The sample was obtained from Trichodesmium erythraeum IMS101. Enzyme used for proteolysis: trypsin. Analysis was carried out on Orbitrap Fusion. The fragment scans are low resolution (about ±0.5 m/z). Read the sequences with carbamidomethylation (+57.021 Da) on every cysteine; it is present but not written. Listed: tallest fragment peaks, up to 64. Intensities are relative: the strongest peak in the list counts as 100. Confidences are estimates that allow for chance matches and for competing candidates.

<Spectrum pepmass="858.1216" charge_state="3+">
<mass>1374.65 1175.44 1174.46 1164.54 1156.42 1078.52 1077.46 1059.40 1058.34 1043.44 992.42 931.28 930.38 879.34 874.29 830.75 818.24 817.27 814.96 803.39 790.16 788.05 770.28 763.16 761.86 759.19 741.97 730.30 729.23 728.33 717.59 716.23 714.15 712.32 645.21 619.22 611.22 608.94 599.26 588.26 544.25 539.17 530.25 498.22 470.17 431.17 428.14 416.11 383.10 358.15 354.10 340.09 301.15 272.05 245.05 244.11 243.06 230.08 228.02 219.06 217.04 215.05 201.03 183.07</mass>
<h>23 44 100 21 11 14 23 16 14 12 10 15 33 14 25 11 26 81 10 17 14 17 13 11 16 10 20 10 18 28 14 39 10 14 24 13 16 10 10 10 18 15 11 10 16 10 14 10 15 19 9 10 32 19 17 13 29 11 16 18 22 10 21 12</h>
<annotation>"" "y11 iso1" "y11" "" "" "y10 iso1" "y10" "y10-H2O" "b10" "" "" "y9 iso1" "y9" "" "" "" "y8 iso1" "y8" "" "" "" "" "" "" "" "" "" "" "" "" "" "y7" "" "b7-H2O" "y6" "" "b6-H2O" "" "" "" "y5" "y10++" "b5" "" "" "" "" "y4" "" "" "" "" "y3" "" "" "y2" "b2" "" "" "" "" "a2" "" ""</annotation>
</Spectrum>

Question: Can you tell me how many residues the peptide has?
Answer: 24 residues in total.

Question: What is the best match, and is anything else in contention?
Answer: IELSSVTQAEINLPFITATQDGPK (confident)

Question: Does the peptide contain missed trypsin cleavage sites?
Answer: It has none.

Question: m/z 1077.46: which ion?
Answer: Peak at m/z 1077.46, assigned y10: the last 10 residues (FITATQDGPK), charge 1+.

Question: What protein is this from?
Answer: Chaperone protein DnaK (dnaK, Q116E2), residues 265 to 288.

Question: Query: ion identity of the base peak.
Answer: The peak at m/z 1174.46 belongs to y11, i.e. the last 11 residues (PFITATQDGPK), charge 1+.